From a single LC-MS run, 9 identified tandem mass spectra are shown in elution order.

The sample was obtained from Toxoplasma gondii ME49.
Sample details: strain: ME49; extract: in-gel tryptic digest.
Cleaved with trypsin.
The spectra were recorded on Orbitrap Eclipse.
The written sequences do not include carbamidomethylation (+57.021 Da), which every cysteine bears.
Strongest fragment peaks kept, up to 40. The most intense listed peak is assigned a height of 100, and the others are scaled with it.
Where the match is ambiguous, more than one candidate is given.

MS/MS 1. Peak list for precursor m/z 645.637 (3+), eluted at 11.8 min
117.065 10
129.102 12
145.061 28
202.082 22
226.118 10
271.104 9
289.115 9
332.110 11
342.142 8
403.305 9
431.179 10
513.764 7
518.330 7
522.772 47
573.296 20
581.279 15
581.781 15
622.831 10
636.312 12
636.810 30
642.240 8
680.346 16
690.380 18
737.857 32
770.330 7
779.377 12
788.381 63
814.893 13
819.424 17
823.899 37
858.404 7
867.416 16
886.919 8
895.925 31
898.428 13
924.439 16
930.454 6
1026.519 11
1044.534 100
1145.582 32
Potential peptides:
#1 SGGSATDDVTPQEGDDKKK	confident
Theoretical neutral mass: 1933.8865 Da | Observed mass: 1933.889 Da
Identified fragments:
| m/z | ion |
|---|---|
| 403.305 | y3 |
| 518.330 | y4 |
| 690.380 | y6 |
| 819.424 | y7 |
| 1044.534 | y9 |
| 522.772 | y9(2+) |
| 1145.582 | y10 |
| 573.296 | y10(2+) |
| 622.831 | y11(2+) |
| 680.346 | y12(2+) |
| 737.857 | y13(2+) |
| 788.381 | y14(2+) |
| 823.899 | y15(2+) |
| 867.416 | y16(2+) |
| 895.925 | y17(2+) |
| 924.439 | y18(2+) |
| 145.061 | b2 |
| 202.082 | b3 |
| 289.115 | b4 |
| 129.102 | y1-H2O |
| 930.454 | y8-NH3 |
| 1026.519 | y9-H2O |
| 513.764 | y9-H2O(2+) |
| 779.377 | y14-H2O(2+) |
| 814.893 | y15-H2O(2+) |
| 858.404 | y16-H2O(2+) |
| 886.919 | y17-H2O(2+) |
| 271.104 | b4-H2O |
| 342.142 | b5-H2O |
| 117.065 | a2 |
| 226.118 | int(PQ) |
| 332.110 | int(TDD) |
| 431.179 | int(TDDV) |
| 642.240 | int(PQEGDD) |

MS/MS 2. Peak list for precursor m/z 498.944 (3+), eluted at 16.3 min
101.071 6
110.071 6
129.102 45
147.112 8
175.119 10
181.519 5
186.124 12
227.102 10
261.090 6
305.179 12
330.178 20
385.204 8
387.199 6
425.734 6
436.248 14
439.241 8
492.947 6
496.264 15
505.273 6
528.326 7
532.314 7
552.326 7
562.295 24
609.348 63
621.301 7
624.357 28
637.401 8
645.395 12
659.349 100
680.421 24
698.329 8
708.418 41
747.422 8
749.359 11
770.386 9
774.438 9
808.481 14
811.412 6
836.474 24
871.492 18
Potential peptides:
#1 RPQAVGVQPGSAATR	confident
Theoretical neutral mass: 1493.8063 Da | Observed mass: 1493.810 Da
Identified fragments:
| m/z | ion |
|---|---|
| 175.119 | y1 |
| 505.273 | y5 |
| 562.295 | y6 |
| 659.349 | y7 |
| 330.178 | y7(2+) |
| 552.326 | b5 |
| 609.348 | b6 |
| 305.179 | b6(2+) |
| 708.418 | b7 |
| 836.474 | b8 |
| 770.386 | y8-NH3 |
| 385.204 | y8-H2O(2+) |
| 680.421 | a7 |
| 808.481 | a8 |
| 101.071 | immonium Q |
Further peaks fit a co-eluting peptide: RNPAGKPELAGVSAK, 3+, precursor 498.95. Ions: y1 147.112, b4 439.241, b5 496.264, b6 624.357, y7 645.395, y8 774.438, y9 871.492

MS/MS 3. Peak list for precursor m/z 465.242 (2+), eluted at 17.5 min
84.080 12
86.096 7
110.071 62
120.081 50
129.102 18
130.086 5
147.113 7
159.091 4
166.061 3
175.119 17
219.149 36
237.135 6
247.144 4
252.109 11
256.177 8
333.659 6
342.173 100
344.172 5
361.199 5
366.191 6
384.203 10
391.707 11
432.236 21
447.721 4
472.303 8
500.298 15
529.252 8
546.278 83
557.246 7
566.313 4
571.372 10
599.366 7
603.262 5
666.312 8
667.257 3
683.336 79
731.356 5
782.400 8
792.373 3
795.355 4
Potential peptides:
#1 FVHNAWR	confident
Theoretical neutral mass: 928.4668 Da | Observed mass: 928.469 Da
Identified fragments:
| m/z | ion |
|---|---|
| 175.119 | y1 |
| 361.199 | y2 |
| 432.236 | y3 |
| 546.278 | y4 |
| 683.336 | y5 |
| 342.173 | y5(2+) |
| 782.400 | y6 |
| 391.707 | y6(2+) |
| 247.144 | b2 |
| 384.203 | b3 |
| 344.172 | y2-NH3 |
| 529.252 | y4-NH3 |
| 666.312 | y5-NH3 |
| 333.659 | y5-NH3(2+) |
| 366.191 | b3-H2O |
| 219.149 | a2 |
| 237.135 | int(VH) |
| 252.109 | int(HN) |
| 110.071 | immonium H |
| 120.081 | immonium F |
| 159.091 | immonium W |

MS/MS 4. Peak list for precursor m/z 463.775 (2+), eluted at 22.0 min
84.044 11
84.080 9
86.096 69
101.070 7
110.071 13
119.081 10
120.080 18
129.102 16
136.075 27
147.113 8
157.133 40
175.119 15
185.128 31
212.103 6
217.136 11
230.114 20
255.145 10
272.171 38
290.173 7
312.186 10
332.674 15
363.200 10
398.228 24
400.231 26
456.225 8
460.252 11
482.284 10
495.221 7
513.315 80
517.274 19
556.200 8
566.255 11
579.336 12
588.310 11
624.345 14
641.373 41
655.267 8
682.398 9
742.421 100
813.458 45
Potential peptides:
#1 LATQLQPR	confident
Theoretical neutral mass: 925.5345 Da | Observed mass: 925.535 Da
Identified fragments:
| m/z | ion |
|---|---|
| 175.119 | y1 |
| 272.171 | y2 |
| 400.231 | y3 |
| 513.315 | y4 |
| 641.373 | y5 |
| 742.421 | y6 |
| 813.458 | y7 |
| 185.128 | b2 |
| 255.145 | y2-NH3 |
| 624.345 | y5-NH3 |
| 363.200 | y6-NH3(2+) |
| 398.228 | y7-H2O(2+) |
| 157.133 | a2 |
| 212.103 | int(TQ-H2O) |
| 230.114 | int(TQ) |
| 84.044 | immonium Q-NH3 |
| 86.096 | immonium L/I |
| 101.070 | immonium Q |

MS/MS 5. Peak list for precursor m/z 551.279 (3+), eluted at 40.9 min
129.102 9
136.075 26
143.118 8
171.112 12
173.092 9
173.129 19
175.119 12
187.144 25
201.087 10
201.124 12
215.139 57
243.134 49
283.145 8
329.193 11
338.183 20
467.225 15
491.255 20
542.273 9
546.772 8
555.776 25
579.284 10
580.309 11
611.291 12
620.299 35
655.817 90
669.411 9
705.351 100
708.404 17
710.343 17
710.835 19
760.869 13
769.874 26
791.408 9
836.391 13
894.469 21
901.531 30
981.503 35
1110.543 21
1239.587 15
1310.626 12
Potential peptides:
#1 LEVAEESGEKIEYR	confident
Theoretical neutral mass: 1650.8101 Da | Observed mass: 1650.815 Da
Identified fragments:
| m/z | ion |
|---|---|
| 175.119 | y1 |
| 338.183 | y2 |
| 467.225 | y3 |
| 580.309 | y4 |
| 708.404 | y5 |
| 894.469 | y7 |
| 981.503 | y8 |
| 491.255 | y8(2+) |
| 1110.543 | y9 |
| 555.776 | y9(2+) |
| 1239.587 | y10 |
| 620.299 | y10(2+) |
| 1310.626 | y11 |
| 655.817 | y11(2+) |
| 705.351 | y12(2+) |
| 769.874 | y13(2+) |
| 243.134 | b2 |
| 546.772 | y9-H2O(2+) |
| 611.291 | y10-H2O(2+) |
| 760.869 | y13-H2O(2+) |
| 215.139 | a2 |
| 143.118 | int(VA-CO) |
| 171.112 | int(VA) |
| 173.092 | int(AE-CO) |
| 201.087 | int(AE) |
| 136.075 | immonium Y |

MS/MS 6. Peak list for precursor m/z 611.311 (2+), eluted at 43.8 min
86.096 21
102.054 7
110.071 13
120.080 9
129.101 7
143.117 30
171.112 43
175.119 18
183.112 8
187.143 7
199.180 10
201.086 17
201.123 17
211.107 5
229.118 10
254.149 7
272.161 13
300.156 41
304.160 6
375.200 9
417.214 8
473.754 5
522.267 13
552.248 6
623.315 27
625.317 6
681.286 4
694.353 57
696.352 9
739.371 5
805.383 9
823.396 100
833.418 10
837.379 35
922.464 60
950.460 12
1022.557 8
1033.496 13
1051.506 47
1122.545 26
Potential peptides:
#1 VAEVEATFAER	confident
Theoretical neutral mass: 1220.6037 Da | Observed mass: 1220.607 Da
Identified fragments:
| m/z | ion |
|---|---|
| 175.119 | y1 |
| 304.160 | y2 |
| 375.200 | y3 |
| 522.267 | y4 |
| 623.315 | y5 |
| 694.353 | y6 |
| 823.396 | y7 |
| 922.464 | y8 |
| 1051.506 | y9 |
| 1122.545 | y10 |
| 171.112 | b2 |
| 300.156 | b3 |
| 805.383 | y7-H2O |
| 1033.496 | y9-H2O |
| 143.117 | a2 |
| 272.161 | a3 |
| 201.086 | int(AE) |
| 201.123 | int(EV-CO) |
| 211.107 | int(EV-H2O) |
| 229.118 | int(EV) |
| 102.054 | immonium E |
| 120.080 | immonium F |

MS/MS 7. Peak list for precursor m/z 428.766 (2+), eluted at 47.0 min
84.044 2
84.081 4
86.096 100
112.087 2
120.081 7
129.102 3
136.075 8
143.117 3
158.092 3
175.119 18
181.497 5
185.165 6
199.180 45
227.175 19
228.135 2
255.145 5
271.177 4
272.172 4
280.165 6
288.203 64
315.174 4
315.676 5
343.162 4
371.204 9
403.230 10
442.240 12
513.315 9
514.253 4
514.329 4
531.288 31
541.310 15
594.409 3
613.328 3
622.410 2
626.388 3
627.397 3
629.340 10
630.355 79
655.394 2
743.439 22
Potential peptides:
#1 LLVQDLR	confident
Theoretical neutral mass: 855.5178 Da | Observed mass: 855.517 Da
Identified fragments:
| m/z | ion |
|---|---|
| 175.119 | y1 |
| 288.203 | y2 |
| 403.230 | y3 |
| 531.288 | y4 |
| 630.355 | y5 |
| 743.439 | y6 |
| 227.175 | b2 |
| 158.092 | y1-NH3 |
| 271.177 | y2-NH3 |
| 613.328 | y5-NH3 |
| 199.180 | a2 |
| 228.135 | int(VQ) |
| 343.162 | int(VQD) |
| 84.044 | immonium Q-NH3 |
| 86.096 | immonium L/I |
| 112.087 | immonium R-NH3 |

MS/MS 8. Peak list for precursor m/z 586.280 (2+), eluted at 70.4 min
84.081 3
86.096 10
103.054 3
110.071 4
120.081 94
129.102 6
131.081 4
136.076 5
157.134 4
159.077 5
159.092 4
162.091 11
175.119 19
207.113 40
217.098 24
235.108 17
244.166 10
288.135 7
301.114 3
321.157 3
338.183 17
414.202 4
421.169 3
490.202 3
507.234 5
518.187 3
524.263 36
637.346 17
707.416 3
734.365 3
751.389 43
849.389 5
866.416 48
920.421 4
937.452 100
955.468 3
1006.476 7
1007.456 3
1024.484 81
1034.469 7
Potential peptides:
#1 FSADNLWYR	confident
Theoretical neutral mass: 1170.5458 Da | Observed mass: 1170.545 Da
Identified fragments:
| m/z | ion |
|---|---|
| 175.119 | y1 |
| 338.183 | y2 |
| 524.263 | y3 |
| 637.346 | y4 |
| 751.389 | y5 |
| 866.416 | y6 |
| 937.452 | y7 |
| 1024.484 | y8 |
| 235.108 | b2 |
| 421.169 | b4 |
| 321.157 | y2-NH3 |
| 507.234 | y3-NH3 |
| 734.365 | y5-NH3 |
| 849.389 | y6-NH3 |
| 920.421 | y7-NH3 |
| 1006.476 | y8-H2O |
| 1007.456 | y8-NH3 |
| 217.098 | b2-H2O |
| 288.135 | b3-H2O |
| 518.187 | b5-NH3 |
| 207.113 | a2 |
| 131.081 | int(SA-CO) |
| 159.077 | int(SA) |
| 301.114 | int(ADN) |
| 414.202 | int(ADNL) |
| 86.096 | immonium L/I |
| 120.081 | immonium F |
| 136.076 | immonium Y |
| 159.092 | immonium W |

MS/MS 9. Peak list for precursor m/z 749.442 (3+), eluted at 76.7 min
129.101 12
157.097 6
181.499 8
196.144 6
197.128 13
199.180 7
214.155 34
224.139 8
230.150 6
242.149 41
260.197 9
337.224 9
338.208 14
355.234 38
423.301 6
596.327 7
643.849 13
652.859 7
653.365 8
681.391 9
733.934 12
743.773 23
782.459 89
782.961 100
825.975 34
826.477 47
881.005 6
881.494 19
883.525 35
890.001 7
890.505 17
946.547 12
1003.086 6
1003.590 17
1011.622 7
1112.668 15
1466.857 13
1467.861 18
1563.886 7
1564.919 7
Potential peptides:
#1 QLLIQSPPGTVTKPDAVQIIK	confident
Theoretical neutral mass: 2245.3046 Da | Observed mass: 2245.304 Da
Identified fragments:
| m/z | ion |
|---|---|
| 260.197 | y2 |
| 883.525 | y8 |
| 1011.622 | y9 |
| 1112.668 | y10 |
| 1466.857 | y14 |
| 733.934 | y14(2+) |
| 782.459 | y15(2+) |
| 825.975 | y16(2+) |
| 890.001 | y17(2+) |
| 946.547 | y18(2+) |
| 1003.086 | y19(2+) |
| 242.149 | b2 |
| 355.234 | b3 |
| 129.101 | y1-H2O |
| 881.005 | y17-H2O(2+) |
| 881.494 | y17-NH3(2+) |
| 224.139 | b2-H2O |
| 337.224 | b3-H2O |
| 338.208 | b3-NH3 |
| 214.155 | a2 |
| 743.773 | precursor-NH3(3+) |
| 230.150 | int(TK) |
| 782.961 | y15(2+) isotope |
| 826.477 | y16(2+) isotope |
| 1467.861 | y14 isotope |